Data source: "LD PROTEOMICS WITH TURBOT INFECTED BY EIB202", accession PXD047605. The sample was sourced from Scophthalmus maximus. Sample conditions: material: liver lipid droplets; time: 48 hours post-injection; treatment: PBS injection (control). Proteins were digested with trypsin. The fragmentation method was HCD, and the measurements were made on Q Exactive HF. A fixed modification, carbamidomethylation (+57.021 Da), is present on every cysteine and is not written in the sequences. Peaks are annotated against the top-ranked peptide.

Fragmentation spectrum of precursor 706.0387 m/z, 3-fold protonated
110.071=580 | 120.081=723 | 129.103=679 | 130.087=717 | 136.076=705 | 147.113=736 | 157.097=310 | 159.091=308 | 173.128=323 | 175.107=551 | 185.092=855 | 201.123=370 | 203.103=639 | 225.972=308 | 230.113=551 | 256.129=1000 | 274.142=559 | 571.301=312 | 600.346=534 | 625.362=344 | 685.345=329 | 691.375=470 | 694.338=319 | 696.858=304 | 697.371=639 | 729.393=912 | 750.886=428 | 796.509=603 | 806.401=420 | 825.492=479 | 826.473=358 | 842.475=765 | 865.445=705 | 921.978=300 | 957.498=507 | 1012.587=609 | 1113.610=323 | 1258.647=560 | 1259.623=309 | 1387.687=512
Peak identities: {"y1 +K": 147.113, "y5": 625.362, "y7 +SI": 825.492, "y11": 1258.647, "y12 +E": 1387.687, "y12^2": 694.338, "y13^2 +L": 750.886, "y15^2 +TQ": 865.445, "y16^2 +L": 921.978, "y17^2 +A": 957.498, "b2 +TT": 203.103, "b3 +A": 274.142, "y1-H2O": 129.103, "y1-NH3": 130.087, "y12-H2O^2": 685.345, "b2-H2O": 185.092, "b3-H2O": 256.129, "b15-NH3^2": 806.401, "a2": 175.107, "int. SI-CO": 173.128, "int. SI": 201.123, "int. TQ": 230.113, "imm. H": 110.071}
Possible peptides:
1. TTALTQLESSCVSIHEVLK - 0.99
Matched intensity: 59%; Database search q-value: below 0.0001; Source protein: Putative transmembrane emp24 domain-containing protein 3-like (F2P81_004738, A0A2U9BDW0); Location: 129-147; Taxon: Scophthalmus maximus; Observed mass: 2115.094 Da